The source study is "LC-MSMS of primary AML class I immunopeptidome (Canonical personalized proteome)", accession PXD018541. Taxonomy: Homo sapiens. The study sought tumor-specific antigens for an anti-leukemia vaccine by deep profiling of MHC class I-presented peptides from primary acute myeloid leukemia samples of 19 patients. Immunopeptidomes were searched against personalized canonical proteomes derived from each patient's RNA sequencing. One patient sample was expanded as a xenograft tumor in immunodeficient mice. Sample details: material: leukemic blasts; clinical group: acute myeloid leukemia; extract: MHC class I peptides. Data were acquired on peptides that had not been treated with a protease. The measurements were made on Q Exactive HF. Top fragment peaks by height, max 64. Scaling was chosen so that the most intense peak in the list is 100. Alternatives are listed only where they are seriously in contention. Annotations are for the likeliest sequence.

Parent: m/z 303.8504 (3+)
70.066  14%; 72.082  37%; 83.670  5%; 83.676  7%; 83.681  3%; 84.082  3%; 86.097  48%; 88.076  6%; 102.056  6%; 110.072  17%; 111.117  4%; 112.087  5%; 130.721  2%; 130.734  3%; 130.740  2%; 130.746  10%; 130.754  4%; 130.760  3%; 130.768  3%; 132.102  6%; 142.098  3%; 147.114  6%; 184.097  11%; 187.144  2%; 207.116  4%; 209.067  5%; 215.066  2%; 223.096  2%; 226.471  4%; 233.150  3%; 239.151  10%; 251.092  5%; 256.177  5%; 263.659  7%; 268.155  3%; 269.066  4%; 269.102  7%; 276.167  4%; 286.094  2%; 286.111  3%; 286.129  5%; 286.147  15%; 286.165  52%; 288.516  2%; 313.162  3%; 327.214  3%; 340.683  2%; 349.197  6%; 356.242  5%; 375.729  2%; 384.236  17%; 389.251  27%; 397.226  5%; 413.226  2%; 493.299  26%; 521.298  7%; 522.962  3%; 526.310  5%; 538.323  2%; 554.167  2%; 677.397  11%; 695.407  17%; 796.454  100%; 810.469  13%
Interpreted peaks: 132.102 [y1]; 233.150 [y2]; 389.251 [y3]; 526.310 [y4]; 263.659 [y4^2+]; 810.469 [y7]; 256.177 [b2]; 327.214 [b3]; 384.236 [b4]; 521.298 [b5]; 677.397 [b6]; 397.226 [y7-NH3^2+]; 239.151 [b2-NH3]; 356.242 [a4]; 493.299 [a5]; 72.082 [immonium V]; 86.097 [immonium L/I]; 110.072 [immonium H]; 112.087 [immonium R-NH3]
Possible identities:
- VRAGHRTL 99%
PTMs: none; Molecular formula: C38H68N16O10; Calculated monoisotopic mass: 908.5304 Da; Explained intensity: 42%; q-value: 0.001; Protein's organism: Homo sapiens; Measured neutral mass: 908.529 Da